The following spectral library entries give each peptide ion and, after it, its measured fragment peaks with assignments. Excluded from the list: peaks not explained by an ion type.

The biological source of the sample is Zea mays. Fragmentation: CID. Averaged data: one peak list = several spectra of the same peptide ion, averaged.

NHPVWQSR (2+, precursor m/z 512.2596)
224.111 1 a2
235.079 9 b2-17
252.106 10 b2
349.156 2 b3
386.704 2 y6^2
390.202 2 y3
446.229 2 y7-18^2
455.233 4 y7^2
503.743 3 p-17^2
559.257 2 y4-17
576.285 13 y4
675.351 12 y5
754.383 2 y6-18
755.378 5 y6-17
772.402 100 y6
P(correct): 99%

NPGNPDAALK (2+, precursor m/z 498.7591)
260.191 4 y2
331.228 4 y3
355.154 6 int(PDAA)
366.134 7 b4-17
383.163 8 b4
402.264 17 y4
441.729 47 y9^2
489.746 10 p-18^2
490.237 6 p-17^2
517.292 8 y5
614.341 100 y6
711.357 5 y7-17
720.281 7 b8-17
728.383 46 y7
737.312 7 b8
785.404 65 y8
882.452 11 y9
P(correct): 99%